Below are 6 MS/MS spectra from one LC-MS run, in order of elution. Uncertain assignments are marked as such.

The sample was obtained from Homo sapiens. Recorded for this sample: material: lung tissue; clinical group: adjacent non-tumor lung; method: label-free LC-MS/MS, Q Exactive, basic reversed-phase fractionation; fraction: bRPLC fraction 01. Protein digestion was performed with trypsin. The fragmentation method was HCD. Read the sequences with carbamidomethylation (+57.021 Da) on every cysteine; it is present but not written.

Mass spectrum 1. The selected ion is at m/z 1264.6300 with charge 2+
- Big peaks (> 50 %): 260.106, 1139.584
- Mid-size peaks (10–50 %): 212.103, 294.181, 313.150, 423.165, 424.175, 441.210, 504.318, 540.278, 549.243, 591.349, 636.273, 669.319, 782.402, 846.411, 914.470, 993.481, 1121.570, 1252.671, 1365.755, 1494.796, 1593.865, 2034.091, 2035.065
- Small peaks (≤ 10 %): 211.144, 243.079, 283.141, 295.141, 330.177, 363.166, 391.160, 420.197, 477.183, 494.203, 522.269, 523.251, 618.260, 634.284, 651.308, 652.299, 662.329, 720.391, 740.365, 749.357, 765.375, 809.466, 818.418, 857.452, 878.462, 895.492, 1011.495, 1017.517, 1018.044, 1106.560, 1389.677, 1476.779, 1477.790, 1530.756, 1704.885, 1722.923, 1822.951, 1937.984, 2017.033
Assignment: MQYAPN(+0.98)TQVEILPQGHESPIFK
Certainty: good, 85%
Runners-up: MQYAPNTQ(+0.98)VEILPQGHESPIFK, speculative, 10%
Positional isomers that this scan does not fully resolve.
Mods: deamidation on N6
Explained intensity: 65%
Peak assignments, taking the likeliest candidate: y10 (1139.58); b2 (260.11); b3 (423.17); y11 (1252.67); y13 (1494.80); y4 (504.32); PQGHES internal (636.27); y18 (2035.07); y8 (914.47); y5 (591.35); y2 (294.18); y12 (1365.76); y14 (1593.87); PQGHE internal (549.24); y10-H2O (1121.57); y7 (857.45); QYA internal (363.17); b4 (494.20); y6 (720.39); y13-H2O+i (1477.79); b2-NH3 (243.08); PQGH internal (420.20); y18-H2O (2017.03); y15-NH3 (1704.89); y13-H2O (1476.78); y16 (1822.95); b4-NH3 (477.18); b12 (1389.68); PQG internal (283.14); y17 (1937.98); LP internal (211.14)

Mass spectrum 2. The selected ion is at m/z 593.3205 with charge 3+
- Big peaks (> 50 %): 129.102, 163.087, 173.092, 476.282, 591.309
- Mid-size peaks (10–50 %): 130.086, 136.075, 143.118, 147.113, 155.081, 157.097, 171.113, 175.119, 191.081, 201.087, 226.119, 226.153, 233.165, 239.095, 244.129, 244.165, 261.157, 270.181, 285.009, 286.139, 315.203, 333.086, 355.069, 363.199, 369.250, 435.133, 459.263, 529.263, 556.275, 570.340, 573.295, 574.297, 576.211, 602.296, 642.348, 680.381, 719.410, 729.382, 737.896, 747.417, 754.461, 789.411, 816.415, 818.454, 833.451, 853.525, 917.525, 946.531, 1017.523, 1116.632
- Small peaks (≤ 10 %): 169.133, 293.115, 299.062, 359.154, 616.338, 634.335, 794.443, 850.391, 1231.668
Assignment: (+43.01)-FLDKDGLINKDLTSR
Certainty: firm, 99%
Mods: carbamylation on the N-terminus
Explained intensity: 35%
Peak assignments: y5 (591.31); y4 (476.28); a1 (163.09); y7 (833.45); b1 (191.08); y1 (175.12); y13^2 (737.90); y6 (719.41); y3 (363.20); y8 (946.53); y12^2 (680.38); DGL internal (286.14); y10 (1116.63); y13-NH3^2 (729.38); y5-H2O (573.30); y7-NH3 (816.42); DKD internal (359.15); y14^2 (794.44); y11 (1231.67); y11^2 (616.34)

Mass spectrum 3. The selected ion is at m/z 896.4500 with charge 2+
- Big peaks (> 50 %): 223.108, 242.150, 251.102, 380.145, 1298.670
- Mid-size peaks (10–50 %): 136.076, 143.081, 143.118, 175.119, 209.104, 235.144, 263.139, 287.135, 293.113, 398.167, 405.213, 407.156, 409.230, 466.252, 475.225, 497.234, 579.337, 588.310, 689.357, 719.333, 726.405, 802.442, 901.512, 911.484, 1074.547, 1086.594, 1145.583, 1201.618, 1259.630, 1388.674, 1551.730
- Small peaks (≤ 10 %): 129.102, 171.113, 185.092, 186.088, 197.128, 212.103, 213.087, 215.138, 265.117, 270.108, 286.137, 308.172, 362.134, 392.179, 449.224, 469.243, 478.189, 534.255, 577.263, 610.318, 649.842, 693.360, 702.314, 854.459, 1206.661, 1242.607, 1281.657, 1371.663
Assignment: (+42.01)-VVYENAYGQFIGPHR
Certainty: good, 90%
Mods: acetylation on the N-terminus
Explained intensity: 30%
Peak assignments: y8 (911.48); y4 (466.25); y9 (1074.55); imm(Y) (136.08); y1 (175.12); y11 (1259.63); y10 (1145.58); y12 (1388.67); y6 (726.41); y5 (579.34); y13 (1551.73); y3 (409.23); YEN internal (407.16); VYE internal (392.18); YENA internal (478.19); y7 (854.46); y4-NH3 (449.22); y11-NH3 (1242.61)

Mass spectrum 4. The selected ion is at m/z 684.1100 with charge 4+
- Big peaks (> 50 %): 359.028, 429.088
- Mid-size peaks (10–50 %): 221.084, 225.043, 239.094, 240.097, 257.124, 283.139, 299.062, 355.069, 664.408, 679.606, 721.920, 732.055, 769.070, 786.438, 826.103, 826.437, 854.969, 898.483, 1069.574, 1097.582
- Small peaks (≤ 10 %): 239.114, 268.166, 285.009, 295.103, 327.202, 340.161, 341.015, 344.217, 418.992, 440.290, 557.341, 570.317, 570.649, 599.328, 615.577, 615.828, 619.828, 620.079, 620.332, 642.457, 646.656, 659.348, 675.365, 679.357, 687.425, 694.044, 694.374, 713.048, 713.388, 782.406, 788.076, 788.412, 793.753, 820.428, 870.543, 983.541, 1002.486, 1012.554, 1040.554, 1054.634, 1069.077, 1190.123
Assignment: QGAPGQGGGGGLSHEDTLALLEGLVSRR isolated at M+1
Certainty: good, 90%
Mods: none
Explained intensity: 46%
Peak assignments: b3-NH3 (240.10); y14^2 (786.44); b3 (257.12); y16^2 (898.48); y25^3+i (826.44); y22^2 (1097.58); y22^3 (732.06); PGQ internal (283.14); y15^2 (854.97); y13^2 (721.92); parent-NH3^4 (679.61); y25^3 (826.10); y21^2+i (1069.57); y12^2 (664.41); parent-H2O^4 (679.36); y15^3+i (570.65); b3-H2O (239.11); y25^4+i (620.08); y15^3 (570.32); y21^3+i (713.39); y16^3 (599.33); y25^4+2i (620.33); y6^2 (344.22); y21^2 (1069.08); y20^3+i (694.37); y24^2 (1190.12); y24^3 (793.75); y25^4 (619.83); PGQG internal (340.16); y21^3 (713.05); y6 (687.43); y20^2 (1040.55); y10^2 (557.34); y18^2 (983.54); y20^3 (694.04)

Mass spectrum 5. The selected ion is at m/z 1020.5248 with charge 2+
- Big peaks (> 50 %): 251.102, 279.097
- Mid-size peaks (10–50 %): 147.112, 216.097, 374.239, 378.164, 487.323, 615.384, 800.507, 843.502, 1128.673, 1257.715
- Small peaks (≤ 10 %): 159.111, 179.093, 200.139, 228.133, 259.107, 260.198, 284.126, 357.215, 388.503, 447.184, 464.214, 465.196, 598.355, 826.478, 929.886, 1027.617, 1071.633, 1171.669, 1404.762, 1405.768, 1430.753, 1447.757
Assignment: DYVSQFEGSALGK(+43.01)QLNLK
Certainty: fair, 80%
Runners-up: (+43.01)-DYVSQFEGSALGKQLNLK, speculative, 20%
Positional isomers that this scan does not fully resolve.
Peak assignments, taking the likeliest candidate: b2 (279.10); a2 (251.10); b3 (378.16); SQ internal (216.10); y4 (487.32); y7 (843.50); y5 (615.38); y1 (147.11); y3 (374.24); y11 (1171.67); y13-NH3 (1430.75); y5-NH3 (598.36); LN internal (228.13); y9 (1027.62); y2 (260.20); y7-NH3 (826.48); b4 (465.20); y3-NH3 (357.22); b4-H2O (447.18); LN-CO internal (200.14)

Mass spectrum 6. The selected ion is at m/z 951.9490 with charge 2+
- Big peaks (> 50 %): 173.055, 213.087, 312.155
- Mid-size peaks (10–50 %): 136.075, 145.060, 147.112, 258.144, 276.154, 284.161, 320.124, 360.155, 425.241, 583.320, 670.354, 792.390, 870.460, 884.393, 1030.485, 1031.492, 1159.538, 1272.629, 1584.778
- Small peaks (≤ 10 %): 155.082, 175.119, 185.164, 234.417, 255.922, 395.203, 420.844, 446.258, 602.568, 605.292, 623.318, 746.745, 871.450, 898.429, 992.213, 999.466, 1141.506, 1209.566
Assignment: (+43.01)-EFPDVLECTVSHAVEK
Certainty: firm, 99%
Mods: carbamylation on the N-terminus
Explained intensity: 73%
Peak assignments: PDV internal (312.16); PD internal (213.09); b1 (173.06); y6 (670.35); y11 (1272.63); y10 (1159.54); FPD internal (360.16); b2 (320.12); y2-H2O (258.14); y14^2 (792.39); y1 (147.11); PDVL internal (425.24); a1 (145.06); y5 (583.32); y9+i (1031.49); y2 (276.15); y9 (1030.49); y8 (870.46); VSHA internal (395.20); y4 (446.26)